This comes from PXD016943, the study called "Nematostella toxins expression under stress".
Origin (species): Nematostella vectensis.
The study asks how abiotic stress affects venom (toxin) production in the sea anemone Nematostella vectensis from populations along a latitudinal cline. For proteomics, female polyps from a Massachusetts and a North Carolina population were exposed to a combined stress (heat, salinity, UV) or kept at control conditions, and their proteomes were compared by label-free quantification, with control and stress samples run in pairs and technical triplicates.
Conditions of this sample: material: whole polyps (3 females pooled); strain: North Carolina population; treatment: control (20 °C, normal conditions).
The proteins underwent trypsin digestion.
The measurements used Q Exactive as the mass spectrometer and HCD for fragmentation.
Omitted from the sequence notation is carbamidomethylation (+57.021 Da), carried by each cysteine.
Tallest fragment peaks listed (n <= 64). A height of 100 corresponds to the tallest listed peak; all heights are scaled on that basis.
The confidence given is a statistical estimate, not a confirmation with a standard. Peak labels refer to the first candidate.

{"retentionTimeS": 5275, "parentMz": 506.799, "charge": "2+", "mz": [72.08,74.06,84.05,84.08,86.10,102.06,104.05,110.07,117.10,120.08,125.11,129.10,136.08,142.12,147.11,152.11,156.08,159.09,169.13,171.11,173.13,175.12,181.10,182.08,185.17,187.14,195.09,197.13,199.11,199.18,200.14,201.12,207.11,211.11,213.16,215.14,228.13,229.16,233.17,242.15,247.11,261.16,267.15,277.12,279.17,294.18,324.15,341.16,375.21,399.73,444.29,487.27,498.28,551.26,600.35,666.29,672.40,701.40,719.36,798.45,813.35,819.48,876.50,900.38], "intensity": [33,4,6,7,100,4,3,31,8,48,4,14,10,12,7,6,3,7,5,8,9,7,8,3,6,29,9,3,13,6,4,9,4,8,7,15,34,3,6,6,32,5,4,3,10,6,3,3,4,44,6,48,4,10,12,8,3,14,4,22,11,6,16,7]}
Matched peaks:
- 147.11: y1 +K
- 487.27: y4 +PGW
- 600.35: y5 +I
- 701.40: y6 +T
- 798.45: y7 +P
- 399.73: y7^2
- 215.14: b2 +LT
- 129.10: y1-H2O
- 197.13: b2-H2O
- 294.18: b3-H2O
- 187.14: a2
- 498.28: precursor-NH3^2
- 341.16: internal-PGW
- 74.06: imm. T
- 84.08: imm. K-NH3
- 86.10: imm. L/I
- 159.09: imm. W
Sequence: LTPTIPGWK
Estimated probability: 0.99
Other contenders: none close
Modifications: none
Chemical formula: C49H77N11O12
Theoretical neutral mass: 1011.5753 Da
Intensity explained: 43%
Order not shown by the fragments: L1-T2, P6-W8